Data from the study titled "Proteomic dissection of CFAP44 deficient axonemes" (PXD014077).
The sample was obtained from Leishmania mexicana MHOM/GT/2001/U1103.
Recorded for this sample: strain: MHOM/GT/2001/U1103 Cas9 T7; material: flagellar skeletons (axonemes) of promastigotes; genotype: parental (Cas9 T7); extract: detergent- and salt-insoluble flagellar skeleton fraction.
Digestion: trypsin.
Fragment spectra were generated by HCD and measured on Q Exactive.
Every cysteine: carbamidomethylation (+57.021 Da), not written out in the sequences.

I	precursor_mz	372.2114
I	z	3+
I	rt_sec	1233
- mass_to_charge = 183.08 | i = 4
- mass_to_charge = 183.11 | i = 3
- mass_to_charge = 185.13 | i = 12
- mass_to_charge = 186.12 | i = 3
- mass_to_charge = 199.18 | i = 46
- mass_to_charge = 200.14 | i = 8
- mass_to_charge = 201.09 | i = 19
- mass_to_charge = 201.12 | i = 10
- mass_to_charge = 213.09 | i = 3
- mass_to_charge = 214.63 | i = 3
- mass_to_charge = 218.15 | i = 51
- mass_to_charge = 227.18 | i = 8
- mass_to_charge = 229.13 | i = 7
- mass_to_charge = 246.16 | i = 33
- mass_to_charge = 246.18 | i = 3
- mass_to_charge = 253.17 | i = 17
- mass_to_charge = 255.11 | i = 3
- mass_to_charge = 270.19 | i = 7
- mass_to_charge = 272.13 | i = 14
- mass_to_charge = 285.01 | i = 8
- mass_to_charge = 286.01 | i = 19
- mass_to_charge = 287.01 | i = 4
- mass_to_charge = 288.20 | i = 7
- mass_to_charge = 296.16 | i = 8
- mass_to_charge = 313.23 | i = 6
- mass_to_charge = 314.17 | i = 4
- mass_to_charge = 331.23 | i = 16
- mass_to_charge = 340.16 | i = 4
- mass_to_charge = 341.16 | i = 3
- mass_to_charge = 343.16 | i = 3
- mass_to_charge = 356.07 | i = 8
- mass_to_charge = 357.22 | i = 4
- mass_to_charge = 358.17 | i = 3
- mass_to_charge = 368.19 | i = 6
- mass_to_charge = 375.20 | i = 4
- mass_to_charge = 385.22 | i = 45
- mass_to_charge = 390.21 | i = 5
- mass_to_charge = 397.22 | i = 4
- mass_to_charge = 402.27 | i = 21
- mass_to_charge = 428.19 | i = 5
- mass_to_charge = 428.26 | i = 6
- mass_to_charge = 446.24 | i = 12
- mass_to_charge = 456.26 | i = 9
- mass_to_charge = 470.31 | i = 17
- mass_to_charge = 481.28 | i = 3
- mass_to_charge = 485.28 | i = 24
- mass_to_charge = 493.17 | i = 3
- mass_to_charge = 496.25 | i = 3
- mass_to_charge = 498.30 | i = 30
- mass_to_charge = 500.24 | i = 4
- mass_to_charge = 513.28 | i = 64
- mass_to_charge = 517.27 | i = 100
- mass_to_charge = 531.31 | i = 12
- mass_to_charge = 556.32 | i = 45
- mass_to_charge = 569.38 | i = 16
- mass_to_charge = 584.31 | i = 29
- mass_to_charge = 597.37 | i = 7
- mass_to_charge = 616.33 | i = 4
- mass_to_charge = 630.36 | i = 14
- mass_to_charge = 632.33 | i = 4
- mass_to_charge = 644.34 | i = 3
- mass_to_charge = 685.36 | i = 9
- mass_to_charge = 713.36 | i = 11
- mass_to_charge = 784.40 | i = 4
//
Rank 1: LRDAGAEALAK (0.99)
Modifications: none | Formula: C47H83N15O16 | Calculated mass: 1113.6142 Da | Error: -1.7 ppm | Backbone bonds with an ion: 8 of 10 | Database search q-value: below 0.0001 | Protein: Uncharacterized protein (LMXM_23_0150, E9AW16) | Location: 273-283 | Neutral mass: 1113.612 Da | Order taken from the database: L1-R2, A10-K11
Peak identities:
| m/z | ion |
|---|---|
| 200.14 | y2-H2O |
| 201.12 | y2-NH3 |
| 218.15 | y2 |
| 253.17 | b2-NH3 |
| 270.19 | b2 |
| 296.16 | int EAL-H2O |
| 314.17 | int EAL |
| 331.23 | y3 |
| 357.22 | a3 |
| 368.19 | b3-NH3 |
| 385.22 | b3 |
| 402.27 | y4 |
| 428.26 | a4 |
| 456.26 | b4 |
| 485.28 | a5 |
| 496.25 | b5-NH3 |
| 513.28 | b5 |
| 531.31 | y5 |
| 556.32 | a6 |
| 584.31 | b6 |
| 685.36 | a7 |
| 713.36 | b7 |
| 784.40 | b8 |
Apparently also in the isolation window: LIAAEAR [z=2] - b2 227.18, y2 246.16, y3 375.20, y4 446.24, y5 517.27, y6 630.36